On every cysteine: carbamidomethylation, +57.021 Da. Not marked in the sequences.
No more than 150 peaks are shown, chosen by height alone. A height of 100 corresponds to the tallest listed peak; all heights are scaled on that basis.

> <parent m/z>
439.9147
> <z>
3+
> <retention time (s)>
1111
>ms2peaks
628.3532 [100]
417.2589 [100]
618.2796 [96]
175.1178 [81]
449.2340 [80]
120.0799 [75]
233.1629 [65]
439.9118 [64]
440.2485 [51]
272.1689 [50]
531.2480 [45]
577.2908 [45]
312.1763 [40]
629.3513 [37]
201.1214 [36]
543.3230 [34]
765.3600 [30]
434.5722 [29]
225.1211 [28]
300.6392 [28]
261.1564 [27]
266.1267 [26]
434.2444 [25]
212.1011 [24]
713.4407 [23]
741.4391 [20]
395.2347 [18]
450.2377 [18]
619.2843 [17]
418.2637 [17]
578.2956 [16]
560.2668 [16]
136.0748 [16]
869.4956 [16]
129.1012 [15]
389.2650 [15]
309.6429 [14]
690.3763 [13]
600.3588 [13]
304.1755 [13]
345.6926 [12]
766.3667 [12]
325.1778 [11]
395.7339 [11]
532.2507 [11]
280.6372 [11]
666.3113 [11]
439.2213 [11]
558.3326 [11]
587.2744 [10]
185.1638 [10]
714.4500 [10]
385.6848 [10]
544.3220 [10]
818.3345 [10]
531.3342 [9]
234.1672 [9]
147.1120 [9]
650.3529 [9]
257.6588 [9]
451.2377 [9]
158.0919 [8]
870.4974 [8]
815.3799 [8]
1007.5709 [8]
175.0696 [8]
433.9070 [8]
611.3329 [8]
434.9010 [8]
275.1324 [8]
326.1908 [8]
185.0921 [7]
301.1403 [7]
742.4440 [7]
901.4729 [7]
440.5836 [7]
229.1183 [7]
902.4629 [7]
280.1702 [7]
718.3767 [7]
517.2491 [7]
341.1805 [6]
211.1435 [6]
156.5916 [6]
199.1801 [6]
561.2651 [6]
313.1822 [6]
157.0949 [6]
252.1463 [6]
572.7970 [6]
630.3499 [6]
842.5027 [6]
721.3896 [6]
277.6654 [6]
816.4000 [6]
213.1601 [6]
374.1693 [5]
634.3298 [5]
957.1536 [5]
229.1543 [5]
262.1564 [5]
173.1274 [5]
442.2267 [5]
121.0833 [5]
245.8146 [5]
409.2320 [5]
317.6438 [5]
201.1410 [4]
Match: RFLPNLQHHR - high
Chemical formula: C59H92N22O13
Precursor mass error: +0.6 ppm
Backbone bonds with an ion: 8 of 9
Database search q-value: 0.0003
Precursor neutral mass: 1316.722 Da
Order not shown by the fragments: R1-F2
Peak identities: 175.12 is y1+ | 312.18 is y2+ | 156.59 is y2++ | 449.23 is y3+ | 225.12 is y3++ | 577.29 is y4+ | 690.38 is y5+ | 345.69 is y5++ | 901.47 is y7+ | 304.18 is b2+ | 417.26 is b3+ | 257.66 is b4++ | 628.35 is b5+ | 741.44 is b6+ | 869.50 is b7+ | 158.09 is y1-NH3+ | 560.27 is y4-NH3+ | 280.64 is y4-NH3++ | 572.80 is y9-NH3++ | 611.33 is b5-NH3+ | 389.27 is a3+ | 600.36 is a5+ | 713.44 is a6+ | 433.91 is precursor-H2O+++ | 439.91 is precursor+++ | 211.14 is LP internal | 212.10 is PN internal | 233.16 is FL-CO internal | 261.16 is FL internal | 120.08 is immonium F | 121.08 is immonium F iso1 | 234.17 is FL-CO internal iso1 | 313.18 is y2+ iso1 | 418.26 is b3+ iso1 | 440.25 is precursor+++ iso1 | 440.58 is precursor+++ iso2 | 450.24 is y3+ iso1 | 451.24 is y3+ iso2 | 561.27 is y4-NH3+ iso1 | 578.30 is y4+ iso1 | 629.35 is b5+ iso1 | 630.35 is b5+ iso2 | 714.45 is a6+ iso1 | 742.44 is b6+ iso1 | 870.50 is b7+ iso1

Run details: The proteins had been digested by trypsin. Note that the data were acquired on Orbitrap Exploris 480 with HCD fragmentation.